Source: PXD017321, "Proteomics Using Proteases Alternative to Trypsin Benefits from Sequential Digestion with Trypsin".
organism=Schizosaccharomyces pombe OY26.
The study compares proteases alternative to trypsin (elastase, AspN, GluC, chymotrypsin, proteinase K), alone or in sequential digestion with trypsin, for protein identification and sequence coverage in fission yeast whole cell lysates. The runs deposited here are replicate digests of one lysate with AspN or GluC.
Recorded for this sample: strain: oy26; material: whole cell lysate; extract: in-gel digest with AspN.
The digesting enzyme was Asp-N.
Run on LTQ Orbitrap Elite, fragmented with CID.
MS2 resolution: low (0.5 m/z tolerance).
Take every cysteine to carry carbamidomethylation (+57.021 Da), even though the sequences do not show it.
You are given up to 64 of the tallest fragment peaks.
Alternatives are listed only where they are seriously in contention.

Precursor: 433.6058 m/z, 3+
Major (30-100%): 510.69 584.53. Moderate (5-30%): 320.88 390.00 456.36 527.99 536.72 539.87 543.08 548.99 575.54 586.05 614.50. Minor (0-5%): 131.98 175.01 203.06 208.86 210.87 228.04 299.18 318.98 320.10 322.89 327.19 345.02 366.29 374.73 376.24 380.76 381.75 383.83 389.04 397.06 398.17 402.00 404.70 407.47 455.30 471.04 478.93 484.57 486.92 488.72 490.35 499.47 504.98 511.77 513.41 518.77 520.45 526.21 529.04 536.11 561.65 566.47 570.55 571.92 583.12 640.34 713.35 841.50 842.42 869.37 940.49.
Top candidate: AGVVKGKTLLEAI 99%
Precursor error: -1.1 ppm
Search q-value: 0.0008
Measured neutral mass: 1297.796 Da
Residues the ladder does not order: K5-K7, T8-L10
Peak labels: y1 131.98 | y2 203.06 | y11++ 586.05 | y12++ 614.50 | b3 228.04 | b4 327.19 | b7++ 320.88 | b10++ 484.57 | b11++ 548.99 | b12++ 584.53 | b11-H2O++ 539.87 | b12-H2O++ 575.54